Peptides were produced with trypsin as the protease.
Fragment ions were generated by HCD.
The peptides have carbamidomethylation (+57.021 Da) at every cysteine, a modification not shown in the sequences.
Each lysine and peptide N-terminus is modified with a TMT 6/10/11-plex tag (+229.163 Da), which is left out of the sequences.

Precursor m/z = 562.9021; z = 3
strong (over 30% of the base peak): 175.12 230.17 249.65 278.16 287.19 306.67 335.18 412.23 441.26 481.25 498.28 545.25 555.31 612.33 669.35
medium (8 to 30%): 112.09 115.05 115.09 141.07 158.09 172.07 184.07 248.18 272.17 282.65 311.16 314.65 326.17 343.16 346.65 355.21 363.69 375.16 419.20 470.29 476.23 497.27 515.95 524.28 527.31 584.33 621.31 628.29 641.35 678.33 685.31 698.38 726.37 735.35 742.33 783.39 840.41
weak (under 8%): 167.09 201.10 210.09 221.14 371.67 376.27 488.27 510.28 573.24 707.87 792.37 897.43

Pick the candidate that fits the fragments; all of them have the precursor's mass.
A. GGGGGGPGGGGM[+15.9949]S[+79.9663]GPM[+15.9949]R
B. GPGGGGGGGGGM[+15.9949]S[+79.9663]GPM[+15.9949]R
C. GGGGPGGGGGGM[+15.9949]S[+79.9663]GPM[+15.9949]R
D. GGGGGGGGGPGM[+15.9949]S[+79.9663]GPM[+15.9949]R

B fits best. Matches (b and y ions) = 9 for A, 13 for B, 11 for C and 6 for D.

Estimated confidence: 99%
Peak annotations:
  175.12 y1
  498.28 b4
  230.17 whole tag
  555.31 b5
  441.26 b3
  612.33 b6
  412.23 y4-CH4SO
  545.25 y5-H3PO4
  287.19 b1
  669.35 b7
  726.37 b8
  419.20 y3
  158.09 y1-NH3
  355.21 y3-CH4SO
  783.39 b9
  476.23 y4
  584.33 a6
  112.09 imm R-NH3
  172.07 int(GGG)
  527.31 a5
  346.65 y6-H3PO4(2+)
  698.38 a8
  840.41 b10
  641.35 a7
  470.29 a4
  375.16 y7-H3PO4(2+)
  897.43 b11